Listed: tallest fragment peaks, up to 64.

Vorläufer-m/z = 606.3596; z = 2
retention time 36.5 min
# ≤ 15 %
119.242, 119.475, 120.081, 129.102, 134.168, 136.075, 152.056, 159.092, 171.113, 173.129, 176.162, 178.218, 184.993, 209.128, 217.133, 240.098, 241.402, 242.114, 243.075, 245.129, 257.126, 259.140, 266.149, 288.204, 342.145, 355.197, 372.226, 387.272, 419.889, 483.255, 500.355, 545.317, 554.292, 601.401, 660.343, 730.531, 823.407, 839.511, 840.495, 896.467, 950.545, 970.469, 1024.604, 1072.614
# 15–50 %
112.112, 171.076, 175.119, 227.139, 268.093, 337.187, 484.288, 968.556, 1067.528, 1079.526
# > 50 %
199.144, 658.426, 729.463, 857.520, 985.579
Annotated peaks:
a1+ 112.11
y1+ 175.12
a2+ 199.14
b2-H2O+ 209.13
b2+ 227.14
internal QQ 257.13
y2+ 288.20
b3-H2O+ 337.19
b3+ 355.20
y3+ 387.27
b4+ 483.26
y9-H2O++ 484.29
y4+ 500.36
b5+ 554.29
y5+ 601.40
y6+ 658.43
y7+ 729.46
y8-H2O+ 839.51
y8-NH3+ 840.50
y8+ 857.52
y9-NH3+ 968.56
y9+ 985.58
y10+ 1072.61
Putative peptide: (+26)-ISQQAGTLVLR, 85%; else something else, 15%
Monoisotopic mass: 1210.7034 Da
Precursor mass error: +1.1 ppm
Cleavages seen: 10 of 10
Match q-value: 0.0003
Protein match: VWFA domain-containing protein (Fjoh_2058, A5FI82)
Protein positions: 237-247
Organism: Flavobacterium johnsoniae
Neutral mass: 1210.705 Da
Order not shown by the fragments: none

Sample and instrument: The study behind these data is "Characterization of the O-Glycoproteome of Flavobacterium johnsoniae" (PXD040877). The sample derives from Flavobacterium johnsoniae UW101. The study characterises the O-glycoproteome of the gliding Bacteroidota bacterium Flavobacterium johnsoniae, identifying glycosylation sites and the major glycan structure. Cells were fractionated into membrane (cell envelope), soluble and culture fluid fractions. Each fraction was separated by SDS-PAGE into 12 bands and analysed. Sample details: strain: UW101; extract: SDS-PAGE gel bands, trypsin digest. Protein digestion was performed with trypsin. Mass spectrometer used: Orbitrap Fusion Lumos.